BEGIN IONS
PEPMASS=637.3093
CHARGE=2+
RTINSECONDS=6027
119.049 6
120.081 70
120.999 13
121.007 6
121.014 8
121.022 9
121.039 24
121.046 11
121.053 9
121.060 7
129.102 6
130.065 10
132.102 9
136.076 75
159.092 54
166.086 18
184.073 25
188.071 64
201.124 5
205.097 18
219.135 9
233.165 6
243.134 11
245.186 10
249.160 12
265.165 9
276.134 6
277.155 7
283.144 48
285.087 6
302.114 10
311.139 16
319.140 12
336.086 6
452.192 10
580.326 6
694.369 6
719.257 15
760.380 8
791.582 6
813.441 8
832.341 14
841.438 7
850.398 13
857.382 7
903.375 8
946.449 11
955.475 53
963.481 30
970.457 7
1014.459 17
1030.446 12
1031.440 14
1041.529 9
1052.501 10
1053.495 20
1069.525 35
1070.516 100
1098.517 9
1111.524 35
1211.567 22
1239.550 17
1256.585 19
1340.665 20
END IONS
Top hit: FYLRNFNNW
P(correct): 99%
Could also be: none
Mods: none
Elemental formula: C62H80N16O14
Calculated mass: 1272.6040 Da
Cleavages seen: 7 of 8
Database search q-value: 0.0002
Neutral mass: 1272.604 Da
Labelled peaks:
| m/z | ion |
|---|---|
| 136.076 | immonium Y |
| 120.081 | immonium F |
| 159.092 | immonium W |
| 955.475 | b7 |
| 283.144 | a2 |
| 1069.525 | b8 |
| 963.481 | y7 |
| 205.097 | y1 |
| 311.139 | b2 |
| 850.398 | y6 |
| 249.160 | internal-YL-28 |
| 319.140 | y2 |
| 946.449 | y7-17 |
| 1052.501 | b8-17 |
| 302.114 | y2-17 |
| 1041.529 | a8 |
| 813.441 | a6 |
| 841.438 | b6 |
| 277.155 | internal-YL |
| 580.326 | b4 |
| 694.369 | b5 |

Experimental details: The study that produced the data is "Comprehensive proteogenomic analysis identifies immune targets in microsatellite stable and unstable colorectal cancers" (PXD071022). Sample origin: Homo sapiens. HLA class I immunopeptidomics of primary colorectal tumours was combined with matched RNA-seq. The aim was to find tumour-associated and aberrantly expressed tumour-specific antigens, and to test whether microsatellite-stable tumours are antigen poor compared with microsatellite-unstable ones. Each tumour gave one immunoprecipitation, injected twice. The sample: material: primary tumor tissue (large intestine); clinical group: colorectal adenocarcinoma; extract: HLA class I peptides (W6/32 immunoprecipitation). No protease digestion was performed before the peptides were measured. Run on Orbitrap Ascend.